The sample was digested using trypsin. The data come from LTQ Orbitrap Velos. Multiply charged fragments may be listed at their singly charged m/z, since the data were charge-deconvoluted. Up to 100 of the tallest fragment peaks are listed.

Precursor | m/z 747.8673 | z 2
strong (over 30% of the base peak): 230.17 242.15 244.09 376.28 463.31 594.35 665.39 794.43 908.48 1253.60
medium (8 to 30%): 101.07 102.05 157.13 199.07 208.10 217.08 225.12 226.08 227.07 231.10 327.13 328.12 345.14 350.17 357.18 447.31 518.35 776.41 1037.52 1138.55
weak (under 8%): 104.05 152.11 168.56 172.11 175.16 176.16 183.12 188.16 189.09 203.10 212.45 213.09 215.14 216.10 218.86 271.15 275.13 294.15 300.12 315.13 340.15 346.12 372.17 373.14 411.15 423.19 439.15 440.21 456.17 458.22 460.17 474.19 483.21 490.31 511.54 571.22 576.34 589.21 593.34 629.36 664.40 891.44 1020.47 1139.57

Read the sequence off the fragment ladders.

The precursor ion (m/z 747.8673, charge 2+) has a neutral mass of 1493.720 Da.

y ladder from the C-terminus, baseline water + proton = 19.018:
y1 376.28: +357.26 = K(+229.16)
y2 463.31: +87.03 = S
y3 594.35: +131.04 = M
y4 665.39: +71.04 = A
y5 794.43: +129.04 = E
y6 908.48: +114.05 = N
y7 1037.52: +129.04 = E
y9 1253.60: +216.08 = a gap, perhaps D + T, or E + S
Delta (MH+ - last y): 241.13 = a gap, perhaps L/I + Q

Reading the b ions from the N-terminus, with a proton (1.007) as the start:
b2 242.15: +241.14 = a gap, perhaps L/I + Q
b3 357.18: +115.03 = D
b4 458.22: +101.04 = T

The steps fix [241.14 Da]DTENEAMSK[+229.1629], where a mass stands for residues that they leave open.

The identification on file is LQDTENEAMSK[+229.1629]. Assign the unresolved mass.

Gap 241.14 -> LQ (241.143)
Peptide mass: 1493.723 Da (calculated).

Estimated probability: 99%
Ions assigned: 376.28 y1; 463.31 y2; 594.35 y3; 665.39 y4; 794.43 y5; 908.48 y6; 1037.52 y7; 1253.60 y9; 242.15 b2; 357.18 b3; 458.22 b4; 576.34 y3-H2O; 225.12 b2-NH3; 340.15 b3-NH3; 440.21 b4-H2O; 189.09 internal-DT-CO; 199.07 internal-DT-H2O; 203.10 internal-TE-CO; 213.09 internal-TE-H2O; 216.10 internal-QD-CO; 217.08 internal-DT; 231.10 internal-TE; 244.09 internal-QD; 315.13 internal-NEA; 327.13 internal-QDT-H2O; 328.12 internal-DTE-H2O; 345.14 internal-QDT; 346.12 internal-DTE; 373.14 internal-ENE; 460.17 internal-DTEN; 474.19 internal-QDTE; 101.07 imm Q; 102.05 imm E; 104.05 imm M; 230.17 cleaved tag